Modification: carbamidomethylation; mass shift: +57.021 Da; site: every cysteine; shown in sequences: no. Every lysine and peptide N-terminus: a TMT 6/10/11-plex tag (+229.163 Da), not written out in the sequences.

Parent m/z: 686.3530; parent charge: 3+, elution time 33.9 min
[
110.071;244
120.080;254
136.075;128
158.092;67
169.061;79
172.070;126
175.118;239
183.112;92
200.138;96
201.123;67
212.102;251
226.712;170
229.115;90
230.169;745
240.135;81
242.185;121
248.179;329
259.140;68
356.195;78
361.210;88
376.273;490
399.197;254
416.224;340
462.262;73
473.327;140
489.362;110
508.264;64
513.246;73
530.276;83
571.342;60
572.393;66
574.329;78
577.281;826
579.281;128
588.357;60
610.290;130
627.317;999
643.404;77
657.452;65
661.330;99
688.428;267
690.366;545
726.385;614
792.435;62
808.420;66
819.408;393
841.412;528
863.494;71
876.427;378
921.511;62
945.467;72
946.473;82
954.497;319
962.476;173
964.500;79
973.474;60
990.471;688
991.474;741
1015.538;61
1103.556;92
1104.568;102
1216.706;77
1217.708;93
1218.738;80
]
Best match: MTDLEGNIIDVPNPSGR
Confidence: very strong
Other possibilities: none found
PTMs: only the fixed ones
Elemental formula: C84[13C]4H146N23[15N]O30S
Monoisotopic mass: 2056.0462 Da
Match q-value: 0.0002
Neutral mass: 2056.037 Da
Stretches of unproven order: T2-D3, P12-N13, P14-G16
Matched peaks: 158.09 is y1-NH3; 172.07 is internal GN; 175.12 is y1; 201.12 is internal DL-CO; 212.10 is internal PN; 229.12 is internal DL; 230.17 is intact tag; 361.21 is b1; 399.20 is y4-NH3; 416.22 is y4; 577.28 is b3; 610.29 is y6-NH3; 627.32 is y6; 690.37 is b4; 726.39 is y7; 819.41 is b5; 841.41 is y8; 876.43 is b6; 954.50 is y9; 962.48 is a7; 990.47 is b7; 991.47 is b7 isotope; 1103.56 is b8; 1104.57 is b8 isotope

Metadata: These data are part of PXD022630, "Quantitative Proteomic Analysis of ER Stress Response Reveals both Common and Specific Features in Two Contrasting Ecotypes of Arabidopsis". Sample origin: Arabidopsis thaliana. The study compares the proteome response to endoplasmic reticulum stress, induced by tunicamycin, in seedlings of two Arabidopsis ecotypes (Col and Ler) differing in stress sensitivity, with a bzip28 bzip60 double mutant in the Col background as a further control. Untreated and treated seedlings were analysed in three biological replicates using TMT isobaric labelling, so each run holds a mix of conditions. Experimental condition: material: whole seedlings. Proteolysis was carried out with trypsin. Acquisition: HCD on Q Exactive.